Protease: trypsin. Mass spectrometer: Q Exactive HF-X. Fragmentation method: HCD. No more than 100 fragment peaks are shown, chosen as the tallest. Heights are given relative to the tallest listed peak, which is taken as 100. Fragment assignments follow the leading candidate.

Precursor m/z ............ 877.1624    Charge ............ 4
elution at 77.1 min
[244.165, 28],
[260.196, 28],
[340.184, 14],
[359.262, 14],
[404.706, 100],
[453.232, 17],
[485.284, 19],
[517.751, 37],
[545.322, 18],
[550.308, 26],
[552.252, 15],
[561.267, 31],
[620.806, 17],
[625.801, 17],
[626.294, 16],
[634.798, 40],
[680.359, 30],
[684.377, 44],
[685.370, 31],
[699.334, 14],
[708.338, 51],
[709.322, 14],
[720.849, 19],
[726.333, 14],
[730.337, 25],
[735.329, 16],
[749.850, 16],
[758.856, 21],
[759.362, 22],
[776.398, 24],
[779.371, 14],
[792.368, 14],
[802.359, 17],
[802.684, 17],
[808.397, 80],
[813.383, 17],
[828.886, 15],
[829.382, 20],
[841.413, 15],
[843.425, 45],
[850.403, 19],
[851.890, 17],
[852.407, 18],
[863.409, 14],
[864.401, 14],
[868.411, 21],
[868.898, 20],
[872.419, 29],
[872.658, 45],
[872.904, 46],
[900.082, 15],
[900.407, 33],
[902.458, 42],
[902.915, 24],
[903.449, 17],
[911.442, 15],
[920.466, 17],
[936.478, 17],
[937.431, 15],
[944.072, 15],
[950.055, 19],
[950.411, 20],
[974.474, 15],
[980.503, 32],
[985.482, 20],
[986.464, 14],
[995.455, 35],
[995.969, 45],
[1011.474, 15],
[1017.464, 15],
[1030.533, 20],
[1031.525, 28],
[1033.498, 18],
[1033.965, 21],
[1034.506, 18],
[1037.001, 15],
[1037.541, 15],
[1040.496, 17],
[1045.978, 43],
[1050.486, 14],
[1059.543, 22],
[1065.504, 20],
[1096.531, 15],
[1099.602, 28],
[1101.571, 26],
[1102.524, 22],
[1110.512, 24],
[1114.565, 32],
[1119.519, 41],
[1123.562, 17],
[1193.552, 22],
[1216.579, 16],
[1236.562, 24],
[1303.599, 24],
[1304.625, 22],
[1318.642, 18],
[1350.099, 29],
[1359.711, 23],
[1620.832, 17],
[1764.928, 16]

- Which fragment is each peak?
  y2+ 260.196; y3+ 359.262; y5+ 545.322; y10+ 1030.533; y11+ 1101.571; y12+ 1216.579; y14++ 720.849; y16++ 828.886; y18++ 995.455; y19++ 1045.978; y20++ 1119.519; y22++ 1236.562; y24+++ 900.082; b4+ 550.308; b5++ 340.184; b6+ 808.397; b6++ 404.706; b7++ 453.232; b8+ 1034.506; b8++ 517.751; b9++ 561.267; b10++ 634.798; b11++ 708.338; b12++ 758.856; b13++ 851.890; b19+++ 802.359; y18-H2O++ 986.464; y20-H2O++ 1110.512; b8-NH3+ 1017.464; b9-H2O++ 552.252; b10-H2O++ 625.801; b10-NH3++ 626.294; b11-H2O++ 699.334; b12-H2O++ 749.850; precursor-H2O++++ 872.658; precursor-NH3++++ 872.904; b12++ M+1 759.362; y16++ M+1 829.382

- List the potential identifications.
  * KRQHEEPESFFTWFTDHSDAGADELGEVIK 0.99

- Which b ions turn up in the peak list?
  b4, b5, b6, b7, b8, b9, b10, b11, b12, b13 and b19.

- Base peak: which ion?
  m/z: 404.706 | Ion: b6++ | Description: the first 6 residues (KRQHEE), charge 2+